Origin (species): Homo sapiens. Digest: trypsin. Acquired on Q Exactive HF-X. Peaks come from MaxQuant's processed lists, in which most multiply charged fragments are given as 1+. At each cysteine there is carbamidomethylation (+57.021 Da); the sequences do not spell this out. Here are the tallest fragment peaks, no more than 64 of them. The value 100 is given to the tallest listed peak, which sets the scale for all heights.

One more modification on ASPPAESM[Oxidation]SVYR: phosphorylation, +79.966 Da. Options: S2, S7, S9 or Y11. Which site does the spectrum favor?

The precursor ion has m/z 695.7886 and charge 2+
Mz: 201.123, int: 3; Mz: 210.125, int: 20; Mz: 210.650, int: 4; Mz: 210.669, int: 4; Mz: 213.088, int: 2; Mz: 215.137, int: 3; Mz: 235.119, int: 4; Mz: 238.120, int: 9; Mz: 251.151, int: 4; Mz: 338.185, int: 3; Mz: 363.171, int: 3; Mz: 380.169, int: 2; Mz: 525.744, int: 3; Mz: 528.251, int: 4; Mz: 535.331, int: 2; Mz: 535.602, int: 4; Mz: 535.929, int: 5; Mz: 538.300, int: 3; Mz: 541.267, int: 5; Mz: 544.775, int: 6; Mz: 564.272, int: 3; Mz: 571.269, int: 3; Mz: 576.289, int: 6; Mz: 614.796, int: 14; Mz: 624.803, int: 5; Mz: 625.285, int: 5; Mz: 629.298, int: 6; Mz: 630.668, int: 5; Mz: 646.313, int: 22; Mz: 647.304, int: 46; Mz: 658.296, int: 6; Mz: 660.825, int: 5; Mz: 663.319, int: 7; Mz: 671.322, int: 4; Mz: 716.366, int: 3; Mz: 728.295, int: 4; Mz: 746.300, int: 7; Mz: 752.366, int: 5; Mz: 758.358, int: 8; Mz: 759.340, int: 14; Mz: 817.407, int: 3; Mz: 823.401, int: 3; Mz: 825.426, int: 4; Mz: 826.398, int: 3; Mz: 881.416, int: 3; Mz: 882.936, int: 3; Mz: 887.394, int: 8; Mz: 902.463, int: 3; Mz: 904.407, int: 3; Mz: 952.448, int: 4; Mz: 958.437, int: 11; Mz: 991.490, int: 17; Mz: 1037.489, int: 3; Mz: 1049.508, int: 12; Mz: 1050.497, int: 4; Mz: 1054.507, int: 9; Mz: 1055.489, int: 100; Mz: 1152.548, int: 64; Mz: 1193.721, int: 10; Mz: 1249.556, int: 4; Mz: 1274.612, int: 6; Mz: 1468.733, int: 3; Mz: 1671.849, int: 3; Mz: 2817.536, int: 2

Putting the modification on S2 matches y8 at 958.437, y9 at 1055.489 and y10 at 1152.548; putting it on S7 does not. There is a fit between y8 at 958.437, y9 at 1055.489 and y10 at 1152.548 and S2, and none between y8 at 958.437, y9 at 1055.489 and y10 at 1152.548 and S9. When tested against y8 at 958.437, y9 at 1055.489 and y10 at 1152.548, the placement at S2 holds and the placement at Y11 does not. The modification is located at S2, i.e. AS[Phospho]PPAESM[Oxidation]SVYR.

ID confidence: 99%
Annotation: 338.185: y2, 671.322: y5, 758.358: y6, 887.394: y7, 958.437: y8, 1055.489: y9, 528.251: y9++, 1152.548: y10, 823.401: y7-CH4SO, 991.490: y9-CH4SO, 1037.489: y9-H2O, 238.120: b3-H3PO4